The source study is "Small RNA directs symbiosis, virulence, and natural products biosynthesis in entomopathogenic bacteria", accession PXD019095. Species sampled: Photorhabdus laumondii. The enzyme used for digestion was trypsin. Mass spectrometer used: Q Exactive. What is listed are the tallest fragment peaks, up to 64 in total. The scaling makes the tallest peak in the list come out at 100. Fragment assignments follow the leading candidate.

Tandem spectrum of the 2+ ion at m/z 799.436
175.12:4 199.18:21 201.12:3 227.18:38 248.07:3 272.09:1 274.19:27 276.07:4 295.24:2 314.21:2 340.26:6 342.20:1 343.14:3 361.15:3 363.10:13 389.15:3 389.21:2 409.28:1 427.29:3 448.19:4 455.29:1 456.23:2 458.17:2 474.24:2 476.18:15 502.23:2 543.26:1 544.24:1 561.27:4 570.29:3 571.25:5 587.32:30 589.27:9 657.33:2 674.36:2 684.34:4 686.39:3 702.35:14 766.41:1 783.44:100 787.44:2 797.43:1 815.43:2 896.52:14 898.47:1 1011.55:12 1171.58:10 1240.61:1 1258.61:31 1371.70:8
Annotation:
175.12	y1
199.18	a2
201.12	IS internal
227.18	b2
248.07	SC[+57.0215] internal
274.19	y2
276.07	C[+57.0215]D internal
314.21	LIS internal
340.26	b3
343.14	ISC[+57.0215]-H2O internal
361.15	ISC[+57.0215] internal
363.10	SC[+57.0215]D internal
389.15	C[+57.0215]DI internal
389.21	y3
409.28	b4-H2O
427.29	b4
474.24	LISC[+57.0215] internal
476.18	ISC[+57.0215]D internal
570.29	y5-NH3
674.36	a6
684.34	b6-H2O
686.39	y6
702.35	b6
766.41	y7-NH3
783.44	y7
787.44	a7
797.43	b7-H2O
815.43	b7
896.52	y8
1011.55	b9
1171.58	y10
1240.61	y11-H2O
1258.61	y11
1371.70	y12
Rank 1: LLISC[+57.0215]DIPVPTDVR
Assignment confidence: high
Formula: C70H120N18O22S | Share of listed intensity explained: 84% | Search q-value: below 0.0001 | From protein: Phosphoglycerate kinase (pgk, Q7N7Z5) | Position in protein: 245-258 | Protein's organism: Photorhabdus laumondii | Neutral mass: 1596.857 Da